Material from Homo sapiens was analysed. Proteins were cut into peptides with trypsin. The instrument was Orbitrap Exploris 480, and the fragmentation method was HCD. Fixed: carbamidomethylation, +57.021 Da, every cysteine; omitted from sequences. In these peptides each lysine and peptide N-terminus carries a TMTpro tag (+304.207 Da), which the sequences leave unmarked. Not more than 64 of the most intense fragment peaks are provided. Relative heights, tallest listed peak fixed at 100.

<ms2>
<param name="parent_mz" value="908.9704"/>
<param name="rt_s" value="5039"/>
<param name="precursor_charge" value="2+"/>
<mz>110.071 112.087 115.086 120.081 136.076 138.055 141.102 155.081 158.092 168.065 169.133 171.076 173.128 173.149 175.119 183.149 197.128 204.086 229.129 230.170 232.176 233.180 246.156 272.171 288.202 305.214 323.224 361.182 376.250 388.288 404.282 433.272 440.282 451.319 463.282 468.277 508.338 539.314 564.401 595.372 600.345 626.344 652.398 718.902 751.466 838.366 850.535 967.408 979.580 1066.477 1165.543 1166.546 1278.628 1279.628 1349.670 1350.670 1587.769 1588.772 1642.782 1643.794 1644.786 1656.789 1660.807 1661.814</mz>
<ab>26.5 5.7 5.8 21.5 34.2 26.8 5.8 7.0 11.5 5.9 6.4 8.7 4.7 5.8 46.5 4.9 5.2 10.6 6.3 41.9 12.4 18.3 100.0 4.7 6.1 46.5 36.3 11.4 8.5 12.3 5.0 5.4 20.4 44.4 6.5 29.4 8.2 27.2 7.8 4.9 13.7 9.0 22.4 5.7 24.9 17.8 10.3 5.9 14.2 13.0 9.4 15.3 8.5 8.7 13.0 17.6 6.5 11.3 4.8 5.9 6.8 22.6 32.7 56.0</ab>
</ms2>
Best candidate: YALVVEYANEDAR
Confidence in the match: high, 99%
Theoretical neutral mass: 1815.9328 Da
Error: -3.6 ppm
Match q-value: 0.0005
Neutral mass: 1815.926 Da
Order taken from the database: Y7-E10
Interpreted peaks:
m/z 175.119: y1 +R
m/z 246.156: y2 +A
m/z 361.182: y3 +D
m/z 838.366: y7
m/z 967.408: y8 +E
m/z 1066.477: y9 +V
m/z 1165.543: y10 +V
m/z 1278.628: y11 +L
m/z 1349.670: y12 +A
m/z 468.277: b1 +Y
m/z 539.314: b2 +A
m/z 652.398: b3 +L
m/z 751.466: b4 +V
m/z 850.535: b5 +V
m/z 979.580: b6 +E
m/z 158.092: y1-17
m/z 229.129: y2-17
m/z 440.282: a1
m/z 112.087: imm R-17
m/z 136.076: imm Y
m/z 305.214: tag ion
m/z 1279.628: y11 iso1
m/z 1350.670: y12 iso1